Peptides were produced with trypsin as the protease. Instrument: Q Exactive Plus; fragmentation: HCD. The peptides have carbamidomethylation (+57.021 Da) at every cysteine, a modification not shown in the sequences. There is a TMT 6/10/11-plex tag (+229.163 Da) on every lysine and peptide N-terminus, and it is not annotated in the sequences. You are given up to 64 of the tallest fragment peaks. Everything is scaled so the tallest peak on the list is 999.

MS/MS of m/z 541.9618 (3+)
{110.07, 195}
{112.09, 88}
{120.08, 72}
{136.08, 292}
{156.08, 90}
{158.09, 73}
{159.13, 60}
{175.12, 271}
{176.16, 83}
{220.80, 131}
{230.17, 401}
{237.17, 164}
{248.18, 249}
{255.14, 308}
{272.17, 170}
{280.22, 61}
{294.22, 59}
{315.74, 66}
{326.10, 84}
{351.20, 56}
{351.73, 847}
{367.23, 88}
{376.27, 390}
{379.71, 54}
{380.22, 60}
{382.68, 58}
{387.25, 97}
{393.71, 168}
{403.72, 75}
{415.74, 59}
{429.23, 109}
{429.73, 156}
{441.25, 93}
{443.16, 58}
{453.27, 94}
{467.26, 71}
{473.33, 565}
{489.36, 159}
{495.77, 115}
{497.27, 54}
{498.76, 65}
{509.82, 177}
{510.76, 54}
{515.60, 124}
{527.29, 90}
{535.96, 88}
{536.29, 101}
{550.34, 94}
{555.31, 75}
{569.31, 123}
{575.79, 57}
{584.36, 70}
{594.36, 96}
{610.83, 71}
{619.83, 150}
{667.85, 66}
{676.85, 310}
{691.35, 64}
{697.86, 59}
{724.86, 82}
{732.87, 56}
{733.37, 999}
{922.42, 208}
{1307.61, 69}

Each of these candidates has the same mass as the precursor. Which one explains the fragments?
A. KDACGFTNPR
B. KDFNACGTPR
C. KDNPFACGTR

Answer: A
Looking at matched b and y ions, we get 12 for A, 6 for B and 4 for C.

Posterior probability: 0.99
Fragment matches: 112.09 is imm. R-NH3 | 120.08 is imm. F | 158.09 is y1-NH3 | 175.12 is y1 | 230.17 is intact tag | 255.14 is y2-NH3 | 272.17 is y2 | 294.22 is b1²⁺ | 351.73 is b2²⁺ | 387.25 is b3²⁺ | 467.26 is b4²⁺ | 495.77 is b5²⁺ | 535.96 is p-H2O³⁺ | 536.29 is p-H2O³⁺+i | 569.31 is b6²⁺ | 610.83 is b7-H2O²⁺ | 619.83 is b7²⁺ | 667.85 is b8-H2O²⁺ | 676.85 is b8²⁺ | 691.35 is y6 | 922.42 is y8